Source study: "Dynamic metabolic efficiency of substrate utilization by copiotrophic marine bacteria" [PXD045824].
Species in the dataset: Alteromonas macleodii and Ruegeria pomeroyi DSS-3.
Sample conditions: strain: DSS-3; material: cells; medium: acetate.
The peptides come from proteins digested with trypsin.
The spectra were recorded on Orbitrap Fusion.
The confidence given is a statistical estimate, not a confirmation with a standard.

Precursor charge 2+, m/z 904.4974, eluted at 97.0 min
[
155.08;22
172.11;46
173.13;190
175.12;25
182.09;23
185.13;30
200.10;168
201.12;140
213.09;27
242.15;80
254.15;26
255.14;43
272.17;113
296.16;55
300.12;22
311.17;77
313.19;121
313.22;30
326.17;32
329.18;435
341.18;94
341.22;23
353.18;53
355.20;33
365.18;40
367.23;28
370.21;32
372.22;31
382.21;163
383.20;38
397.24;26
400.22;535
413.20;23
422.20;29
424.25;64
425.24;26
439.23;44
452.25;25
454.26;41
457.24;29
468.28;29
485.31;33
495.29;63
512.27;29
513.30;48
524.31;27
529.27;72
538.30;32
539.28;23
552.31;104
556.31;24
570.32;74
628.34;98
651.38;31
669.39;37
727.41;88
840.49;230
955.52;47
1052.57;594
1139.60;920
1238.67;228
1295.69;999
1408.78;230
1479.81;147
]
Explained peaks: 1295.69 -> y12 | 1139.60 -> y10 | 1052.57 -> y9 | 400.22 -> b4 | 329.18 -> b3 | 840.49 -> y7 | 1408.78 -> b14 | 1238.67 -> y11 | 173.13 -> a2 | 200.10 -> int(QA) | 382.21 -> b4-H2O | 1479.81 -> y14 | 201.12 -> b2 | 313.19 -> int(IQA) | 272.17 -> y2 | 552.31 -> b6-H2O | 628.34 -> y5 | 341.18 -> int(GVSP) | 727.41 -> y6 | 242.15 -> int(IQ) | 311.17 -> b3-H2O | 570.32 -> b6 | 529.27 -> y4 | 495.29 -> b5-H2O | 513.30 -> b5 | 955.52 -> y8 | 172.11 -> int(QA-CO) | 255.14 -> y2-NH3 | 669.39 -> b7 | 485.31 -> a5 | 370.21 -> int(QALG) | 326.17 -> int(PDI) | 651.38 -> b7-H2O | 372.22 -> a4 | 185.13 -> int(AL) | 213.09 -> int(PD) | 425.24 -> int(PDIV) | 175.12 -> y1 | 341.22 -> int(ALGV) | 413.20 -> int(SPDI) | 300.12 -> int(SPD)
Best candidate: SIQALGVSPDIVVEQPR (confidence 0.99)
Bonds covered: 15 of 16
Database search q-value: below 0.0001
Species: Ruegeria pomeroyi
Measured neutral mass: 1806.980 Da
Order not shown by the fragments: S1-I2